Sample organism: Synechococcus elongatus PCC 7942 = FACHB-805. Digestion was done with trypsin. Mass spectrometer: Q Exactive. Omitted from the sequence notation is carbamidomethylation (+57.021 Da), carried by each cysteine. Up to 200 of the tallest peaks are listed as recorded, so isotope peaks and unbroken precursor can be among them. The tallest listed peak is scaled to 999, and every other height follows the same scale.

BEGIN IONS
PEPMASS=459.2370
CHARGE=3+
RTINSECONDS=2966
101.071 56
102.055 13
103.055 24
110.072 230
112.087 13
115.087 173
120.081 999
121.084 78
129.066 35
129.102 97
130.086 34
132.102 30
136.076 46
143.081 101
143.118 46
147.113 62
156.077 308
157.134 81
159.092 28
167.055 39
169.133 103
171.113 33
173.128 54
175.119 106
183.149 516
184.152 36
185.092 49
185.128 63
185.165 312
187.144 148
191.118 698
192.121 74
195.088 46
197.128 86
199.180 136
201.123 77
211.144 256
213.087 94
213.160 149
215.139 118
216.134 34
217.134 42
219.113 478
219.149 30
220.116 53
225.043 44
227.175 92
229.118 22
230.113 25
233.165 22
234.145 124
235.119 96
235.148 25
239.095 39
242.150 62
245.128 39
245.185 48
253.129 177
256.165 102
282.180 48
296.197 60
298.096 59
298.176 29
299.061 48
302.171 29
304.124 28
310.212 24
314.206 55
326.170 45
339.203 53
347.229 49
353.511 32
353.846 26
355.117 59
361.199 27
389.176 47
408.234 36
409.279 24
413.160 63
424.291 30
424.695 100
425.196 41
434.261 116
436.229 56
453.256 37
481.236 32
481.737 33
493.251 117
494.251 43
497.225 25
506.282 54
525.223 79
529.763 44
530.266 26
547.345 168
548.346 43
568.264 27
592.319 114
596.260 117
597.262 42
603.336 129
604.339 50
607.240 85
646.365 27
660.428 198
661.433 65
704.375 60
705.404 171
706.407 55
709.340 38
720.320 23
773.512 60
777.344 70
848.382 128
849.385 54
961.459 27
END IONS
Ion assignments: [(156.077, "y1"), (253.129, "y2"), (413.160, "y3"), (607.240, "y5"), (304.124, "y5++"), (720.320, "y6"), (777.344, "y7"), (389.176, "y7++"), (848.382, "y8"), (424.695, "y8++"), (961.459, "y9"), (481.236, "y9++"), (529.763, "y10++"), (353.511, "y10+++"), (219.113, "b2"), (235.119, "y2-H2O"), (191.118, "a2"), (242.150, "LAG internal"), (282.180, "PLA internal"), (310.212, "VPL internal"), (339.203, "PLAG internal"), (355.117, "GHC internal"), (110.072, "imm(H)"), (120.081, "imm(F)"), (121.084, "imm(F) 13C"), (192.121, "a2 13C"), (220.116, "b2 13C"), (353.846, "y10+++ 13C"), (425.196, "y8++ 13C"), (481.737, "y9++ 13C"), (530.266, "y10++ 13C"), (849.385, "y8 13C")]
Rank 1: AFVPLAGLGHCPH
Reliability: 99%
Alternative assignments: none found
Mass error: +1.8 ppm | Explained intensity: 40% | Bond coverage: 10 of 12 | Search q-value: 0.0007 | Protein match: AB hydrolase-1 domain-containing protein (Synpcc7942_0234, Q31RQ3) | Location: 295-307 | Neutral mass: 1374.689 Da | Cleavage: one end was not made by the enzyme | Stretches of unproven order: A1-F2, G9-H10